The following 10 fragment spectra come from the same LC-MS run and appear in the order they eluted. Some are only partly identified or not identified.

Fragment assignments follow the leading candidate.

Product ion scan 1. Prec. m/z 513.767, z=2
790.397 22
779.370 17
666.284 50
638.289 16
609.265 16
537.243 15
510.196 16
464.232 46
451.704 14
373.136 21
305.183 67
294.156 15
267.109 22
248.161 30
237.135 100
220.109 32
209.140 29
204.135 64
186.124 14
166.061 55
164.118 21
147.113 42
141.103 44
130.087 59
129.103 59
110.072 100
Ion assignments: y1 +K = 147.113, y2 +T = 248.161, y6 = 790.397, y7++ +H = 464.232, b2 +VH = 237.135, b4 +E(cam)N = 537.243, b5 +E = 666.284, b6 +I = 779.370, y1-H2O = 129.103, y1-NH3 = 130.087, y5-NH3++ = 294.156, a2 = 209.140, a5 = 638.289, imm(H) = 110.072
Hits:
1. VHE(cam)NEITK: 0.55
2. VHENE(cam)ITK: 0.20
3. anything else: 0.25
Positional isomers that this scan does not fully resolve.
Measured neutral mass: 1025.519 Da

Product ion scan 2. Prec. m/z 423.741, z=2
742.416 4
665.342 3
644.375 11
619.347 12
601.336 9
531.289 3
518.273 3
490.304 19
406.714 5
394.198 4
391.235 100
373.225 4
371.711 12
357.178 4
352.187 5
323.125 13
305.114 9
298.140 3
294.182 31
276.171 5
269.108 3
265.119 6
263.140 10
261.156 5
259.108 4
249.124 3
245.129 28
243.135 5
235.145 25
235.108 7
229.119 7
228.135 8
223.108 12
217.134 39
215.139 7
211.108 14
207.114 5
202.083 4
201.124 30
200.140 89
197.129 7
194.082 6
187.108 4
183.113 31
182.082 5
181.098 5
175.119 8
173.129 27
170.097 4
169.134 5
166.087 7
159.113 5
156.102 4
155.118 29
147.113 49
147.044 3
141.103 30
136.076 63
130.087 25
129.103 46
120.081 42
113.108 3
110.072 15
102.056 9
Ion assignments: y1 +K = 147.113, y2 +F = 294.182, y3 +P = 391.235, y4 +V = 490.304, y5 +E = 619.347, b2 +NI = 228.135, b3 +E = 357.178, y1-H2O = 129.103, y1-NH3 = 130.087, y2-H2O = 276.171, y3-H2O = 373.225, y5-H2O = 601.336, b2-NH3 = 211.108, a2 = 200.140, internal VP-CO = 169.134, internal VP = 197.129, internal EV-CO = 201.124, internal IE-CO = 215.139, internal PF-CO = 217.134, internal EV = 229.119, internal IE = 243.135, internal PF = 245.129, imm(E) = 102.056, imm(F) = 120.081
Hits:
1. NIEVPFK: 0.99
Monoisotopic mass: 845.4647 Da
Cleavages seen: 5 of 6
Organism: Equus caballus
Measured neutral mass: 845.467 Da

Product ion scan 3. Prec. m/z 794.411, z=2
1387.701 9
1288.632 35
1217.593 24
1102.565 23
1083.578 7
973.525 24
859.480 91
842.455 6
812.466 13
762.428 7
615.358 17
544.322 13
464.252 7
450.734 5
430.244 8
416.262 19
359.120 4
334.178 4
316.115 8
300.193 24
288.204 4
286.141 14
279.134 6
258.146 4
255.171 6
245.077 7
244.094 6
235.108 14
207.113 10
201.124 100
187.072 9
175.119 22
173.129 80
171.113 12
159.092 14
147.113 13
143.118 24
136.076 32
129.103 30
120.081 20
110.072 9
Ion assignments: y1 +R = 175.119, y2 +L = 288.204, y4 +GA = 416.262, y5 +Q = 544.322, y6 +A = 615.358, y7 +F = 762.428, y8 +P = 859.480, y8++ = 430.244, y9 +N = 973.525, y10 +E = 1102.565, y11 +D = 1217.593, y12 +A = 1288.632, y13 +V = 1387.701, b2 +SL = 201.124, b3 +V = 300.193, y8-NH3 = 842.455, a2 = 173.129, internal VA-CO = 143.118, internal VA = 171.113, internal AD = 187.072, internal EN = 244.094, internal DE = 245.077, internal VAD = 286.141, internal ADE = 316.115, internal DEN = 359.120, imm(F) = 120.081
Hits:
1. SLVADENPFAQGALR: 0.99
Monoisotopic mass: 1586.8053 Da
Cleavages seen: 12 of 14
Measured neutral mass: 1586.807 Da

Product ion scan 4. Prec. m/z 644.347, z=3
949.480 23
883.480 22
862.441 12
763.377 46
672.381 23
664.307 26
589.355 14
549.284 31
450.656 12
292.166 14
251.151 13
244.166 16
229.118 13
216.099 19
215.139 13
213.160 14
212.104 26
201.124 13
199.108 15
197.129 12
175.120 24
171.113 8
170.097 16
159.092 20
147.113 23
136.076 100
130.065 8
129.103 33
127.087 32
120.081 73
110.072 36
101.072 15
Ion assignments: y1 +R = 175.120, y4 +LTC(cam) = 549.284, y5 +D = 664.307, y6 +V = 763.377, y7 +V = 862.441, y8 +S = 949.480, b6 = 672.381, b8 +PN = 883.480, imm(F) = 120.081
Hits:
1. AFRVPTPNVSVVDLTC(cam)R: 0.99
Monoisotopic mass: 1930.0095 Da
Cleavages seen: 8 of 16
Measured neutral mass: 1930.019 Da

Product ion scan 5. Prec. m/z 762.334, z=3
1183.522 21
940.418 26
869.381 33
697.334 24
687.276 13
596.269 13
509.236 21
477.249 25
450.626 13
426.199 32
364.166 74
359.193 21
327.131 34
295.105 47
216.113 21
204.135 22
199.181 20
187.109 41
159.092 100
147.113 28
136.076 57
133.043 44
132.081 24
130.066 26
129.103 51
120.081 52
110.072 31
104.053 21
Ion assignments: y1 +K = 147.113, y2 +G = 204.135, y3 +C(cam) = 364.166, y4 +I = 477.249, y6 +GY = 697.334, y8 +GD = 869.381, y9 +A = 940.418, y11 +GW = 1183.522, b3 +(+26)-QGD = 327.131, b4 +V = 426.199, b6 +TC(cam) = 687.276, y1-H2O = 129.103, y2-NH3 = 187.109, b5-H2O = 509.236, imm(C(cam)) = 133.043, imm(Y) = 136.076, imm(W) = 159.092
Hits:
1. (+26)-QGDVTC(cam)VC(cam)GVGWAGDGYIC(cam)GK: 0.90
Monoisotopic mass: 2283.9711 Da
Cleavages seen: 11 of 20
Organism: Equus caballus
Measured neutral mass: 2283.980 Da

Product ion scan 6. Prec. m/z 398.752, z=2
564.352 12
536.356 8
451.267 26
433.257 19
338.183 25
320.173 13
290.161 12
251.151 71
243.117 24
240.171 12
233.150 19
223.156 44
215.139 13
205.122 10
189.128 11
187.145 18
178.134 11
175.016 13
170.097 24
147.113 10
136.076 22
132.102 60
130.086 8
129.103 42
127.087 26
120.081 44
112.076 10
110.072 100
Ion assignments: y1 +I = 132.102, y2 +T = 233.150, b2 +HL = 251.151, b3 +S = 338.183, b4 +L = 451.267, b5 +L = 564.352, y2-H2O = 215.139, b3-H2O = 320.173, b4-H2O = 433.257, a2 = 223.156, a5 = 536.356, imm(H) = 110.072
Hits:
1. HLSLLTI: 0.98
Monoisotopic mass: 795.4854 Da
Cleavages seen: 5 of 6
Measured neutral mass: 795.489 Da

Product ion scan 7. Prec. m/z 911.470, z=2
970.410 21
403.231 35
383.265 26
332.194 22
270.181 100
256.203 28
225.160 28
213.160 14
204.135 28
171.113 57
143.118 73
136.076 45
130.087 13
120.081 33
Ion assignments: y2 +GK = 204.135, y3 +Q = 332.194, y4 +A = 403.231, y9 = 970.410, b2 +GL = 171.113, b3 +V = 270.181, b4 +L = 383.265, y1-NH3 = 130.087, a2 = 143.118, internal LV = 213.160, imm(Y) = 136.076
Hits:
1. GLVLLDLQSYDSDAQGK: 0.90
Monoisotopic mass: 1820.9156 Da
Cleavages seen: 7 of 16
Measured neutral mass: 1820.925 Da

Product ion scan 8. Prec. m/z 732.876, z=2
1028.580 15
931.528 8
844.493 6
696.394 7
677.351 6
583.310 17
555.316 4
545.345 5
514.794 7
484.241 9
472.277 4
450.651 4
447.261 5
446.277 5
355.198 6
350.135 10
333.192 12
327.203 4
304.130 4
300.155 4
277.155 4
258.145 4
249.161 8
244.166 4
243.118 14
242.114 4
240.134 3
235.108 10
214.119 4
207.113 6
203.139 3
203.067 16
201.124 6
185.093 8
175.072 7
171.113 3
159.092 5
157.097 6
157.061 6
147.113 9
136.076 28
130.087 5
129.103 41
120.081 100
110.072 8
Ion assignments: y1 +K = 147.113, y2 +W = 333.192, y3 +I = 446.277, y4 +V = 545.345, y7 +GLE = 844.493, y8 +S = 931.528, y9 +P = 1028.580, y9++ = 514.794, b2 +SD = 203.067, b3 +F = 350.135, y1-H2O = 129.103, y1-NH3 = 130.087, a2 = 175.072, internal SP-CO = 157.097, internal GL = 171.113, internal SP = 185.093, internal FS-CO = 207.113, internal FS = 235.108, internal SGL-H2O = 240.134, internal PSG = 242.114, internal SGL = 258.145, internal GLE = 300.155, internal PSGL = 355.198, internal PSGLE = 484.241, internal PSGLEV = 583.310, imm(F) = 120.081, imm(W) = 159.092
Hits:
1. SDFSPSGLEVIWK: 0.99
Monoisotopic mass: 1463.7296 Da
Cleavages seen: 9 of 12
Measured neutral mass: 1463.737 Da

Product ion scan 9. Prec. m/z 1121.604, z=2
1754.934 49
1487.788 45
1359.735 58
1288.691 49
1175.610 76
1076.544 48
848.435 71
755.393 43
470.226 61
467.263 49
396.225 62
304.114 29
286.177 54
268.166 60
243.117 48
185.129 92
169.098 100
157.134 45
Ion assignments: y8 = 848.435, y10 +LD = 1076.544, y11 +V = 1175.610, y12 +I = 1288.691, y13 +A = 1359.735, y14 +Q = 1487.788, y17 +PAV = 1754.934, b2 +AL = 185.129, b3 +T = 286.177, b8 = 755.393, b3-H2O = 268.166, b5-H2O = 470.226, a2 = 157.134, internal PA = 169.098, internal TSD = 304.114, internal PAVQ = 396.225, internal PAVQA = 467.263
Hits:
1. ALTSDPAVQAIVLDTASDVLDK: 0.90
Monoisotopic mass: 2241.1740 Da
Cleavages seen: 9 of 21
Organism: Equus caballus
Measured neutral mass: 2241.193 Da

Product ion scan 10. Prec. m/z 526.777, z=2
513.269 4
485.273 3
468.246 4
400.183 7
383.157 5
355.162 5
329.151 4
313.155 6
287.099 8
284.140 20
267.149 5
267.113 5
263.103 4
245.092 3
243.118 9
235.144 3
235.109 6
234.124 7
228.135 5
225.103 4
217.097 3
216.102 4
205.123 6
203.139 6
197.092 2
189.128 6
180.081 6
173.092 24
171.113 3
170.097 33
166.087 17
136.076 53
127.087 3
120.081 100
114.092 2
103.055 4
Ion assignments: y1 +F = 166.087, y2 +F = 313.155, b2 +IG = 171.113, b4 +ND = 400.183, b5 +L = 513.269, b4-NH3 = 383.157, a5 = 485.273, internal GND = 287.099, imm(F) = 120.081
Hits:
1. IGNDLLNFF: 0.85
2. anything else: 0.15
Monoisotopic mass: 1051.5338 Da
Cleavages seen: 5 of 8
Organism: Equus caballus
Measured neutral mass: 1051.539 Da

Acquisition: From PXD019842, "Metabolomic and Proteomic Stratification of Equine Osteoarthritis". Species sampled: Equus caballus. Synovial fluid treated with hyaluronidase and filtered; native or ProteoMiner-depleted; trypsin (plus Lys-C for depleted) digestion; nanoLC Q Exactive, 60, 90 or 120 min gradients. Experimental condition: material: synovial fluid; extract: ProteoMiner depleted. Proteins were proteolysed with trypsin. Acquisition was done on Q Exactive.